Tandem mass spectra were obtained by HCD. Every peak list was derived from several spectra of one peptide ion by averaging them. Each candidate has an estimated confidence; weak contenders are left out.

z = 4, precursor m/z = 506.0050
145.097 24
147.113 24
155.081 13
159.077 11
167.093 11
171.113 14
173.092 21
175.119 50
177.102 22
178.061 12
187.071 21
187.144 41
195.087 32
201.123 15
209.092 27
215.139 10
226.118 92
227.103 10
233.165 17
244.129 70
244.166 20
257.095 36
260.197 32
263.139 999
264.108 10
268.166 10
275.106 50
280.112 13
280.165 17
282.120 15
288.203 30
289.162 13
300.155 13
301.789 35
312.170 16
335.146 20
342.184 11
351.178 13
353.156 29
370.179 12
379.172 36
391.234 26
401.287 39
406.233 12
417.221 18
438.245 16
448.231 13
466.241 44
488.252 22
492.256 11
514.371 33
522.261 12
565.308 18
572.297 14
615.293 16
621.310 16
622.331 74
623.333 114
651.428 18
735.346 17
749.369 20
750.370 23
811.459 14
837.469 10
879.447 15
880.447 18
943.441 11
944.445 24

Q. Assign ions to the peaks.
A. 175.119: y1 | 466.241: b5 | 401.287: y3 | 514.371: y4 | 195.087: b2 | 288.203: y2 | 353.156: b4 | 335.146: b4-18 | 565.308: b6 | 651.428: y5 | 438.245: a5 | 621.310: y11(2+) | 282.120: b3 | 811.459: y6 | 406.233: y6(2+) | 492.256: y8(2+) | 167.093: a2 | 264.108: b3-18

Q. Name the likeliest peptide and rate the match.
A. GHSAIVNTSGNGDC[Carbamidomethyl]HIILR (prob. 0.99)

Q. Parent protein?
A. Phospho-2-dehydro-3-deoxyheptonate aldolase, Phe-sensitive (aroG, P0AB91), residues 216 to 234.

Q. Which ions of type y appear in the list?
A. y1, y2, y3, y4, y5, y6, y8 and y11.